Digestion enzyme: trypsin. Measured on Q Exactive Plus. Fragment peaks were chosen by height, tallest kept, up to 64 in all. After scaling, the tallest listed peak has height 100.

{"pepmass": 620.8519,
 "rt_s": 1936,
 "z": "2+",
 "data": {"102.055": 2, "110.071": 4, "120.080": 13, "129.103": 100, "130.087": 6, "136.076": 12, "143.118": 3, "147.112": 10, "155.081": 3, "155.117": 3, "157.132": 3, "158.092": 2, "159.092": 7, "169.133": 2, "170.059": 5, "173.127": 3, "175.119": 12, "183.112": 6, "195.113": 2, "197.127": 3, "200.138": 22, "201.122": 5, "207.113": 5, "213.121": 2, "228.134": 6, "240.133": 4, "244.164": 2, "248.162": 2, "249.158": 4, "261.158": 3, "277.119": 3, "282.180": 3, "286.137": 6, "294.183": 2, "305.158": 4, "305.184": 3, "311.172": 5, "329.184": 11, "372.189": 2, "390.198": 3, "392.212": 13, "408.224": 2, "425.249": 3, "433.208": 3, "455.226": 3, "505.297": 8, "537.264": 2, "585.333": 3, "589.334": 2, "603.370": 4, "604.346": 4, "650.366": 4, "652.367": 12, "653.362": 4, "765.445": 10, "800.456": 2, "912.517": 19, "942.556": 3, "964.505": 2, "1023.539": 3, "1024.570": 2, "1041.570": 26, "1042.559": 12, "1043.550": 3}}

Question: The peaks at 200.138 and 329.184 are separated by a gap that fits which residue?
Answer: Taking the difference yields 129.046, in agreement with glutamate (E), residue mass 129.043.

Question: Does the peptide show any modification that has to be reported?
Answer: Nope.

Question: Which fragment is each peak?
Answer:
147.11  y1
248.16  y2
305.18  y3
392.21  y4
505.30  y5
652.37  y6
765.45  y7
912.52  y8
1041.57  y9
585.33  y10^2+
200.14  b2
329.18  b3
589.33  b5
425.25  b7^2+
129.10  y1-H2O
130.09  y1-NH3
1023.54  y9-H2O
183.11  b2-NH3
311.17  b3-H2O
102.06  imm. E
120.08  imm. F

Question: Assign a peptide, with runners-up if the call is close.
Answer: AKEFLFISGTK (confidence 99%)

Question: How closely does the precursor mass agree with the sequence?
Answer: Expected m/z 620.8504; deviation +2.4 ppm.

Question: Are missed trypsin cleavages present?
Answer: Count: 1. Location: after K2.

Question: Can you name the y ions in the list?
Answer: y1, y2, y3, y4, y5, y6, y7, y8, y9 and y10.